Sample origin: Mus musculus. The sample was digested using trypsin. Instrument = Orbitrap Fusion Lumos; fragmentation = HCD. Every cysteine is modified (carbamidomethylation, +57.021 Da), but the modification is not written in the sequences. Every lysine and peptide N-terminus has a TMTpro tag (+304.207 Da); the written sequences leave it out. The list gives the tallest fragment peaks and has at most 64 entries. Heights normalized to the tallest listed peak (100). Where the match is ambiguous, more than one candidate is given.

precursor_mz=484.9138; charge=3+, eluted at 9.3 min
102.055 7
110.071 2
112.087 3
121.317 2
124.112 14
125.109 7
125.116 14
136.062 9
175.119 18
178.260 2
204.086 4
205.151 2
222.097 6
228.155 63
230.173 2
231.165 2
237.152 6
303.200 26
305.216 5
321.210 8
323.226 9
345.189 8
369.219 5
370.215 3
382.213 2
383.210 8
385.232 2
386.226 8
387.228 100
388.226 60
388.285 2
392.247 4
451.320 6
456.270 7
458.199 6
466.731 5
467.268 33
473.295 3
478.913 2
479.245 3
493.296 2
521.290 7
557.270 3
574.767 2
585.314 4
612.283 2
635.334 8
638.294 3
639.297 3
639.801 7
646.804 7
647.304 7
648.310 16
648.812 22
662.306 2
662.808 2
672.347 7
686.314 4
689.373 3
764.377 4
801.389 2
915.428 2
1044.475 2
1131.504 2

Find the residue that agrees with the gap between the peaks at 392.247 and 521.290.
Here the gap is 129.043, a match for glutamate (E) with its residue mass of 129.043.

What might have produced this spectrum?
SENESEAARR - 90%

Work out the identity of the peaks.
175.119 y1, 635.334 b3, 345.189 y6^2, 672.347 y6-17, 521.290 b2, 456.270 y4-17, 102.055 immonium E, 237.152 y4^2, 305.216 whole tag, 466.731 y8^2, 392.247 b1, 585.314 y5-17, 764.377 b4, 473.295 y4, 689.373 y6, 479.245 parent-17^3, 112.087 immonium R-17, 385.232 y3-17, 915.428 y8-17, 493.296 a2, 1044.475 y9-17, 801.389 y7-17, 478.913 parent-18^3

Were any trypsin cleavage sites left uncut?
1 in total, after R9.

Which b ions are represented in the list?
b1, b2, b3 and b4.

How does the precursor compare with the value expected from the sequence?
From the calculated m/z, 484.9169, an error of -6.4 ppm follows.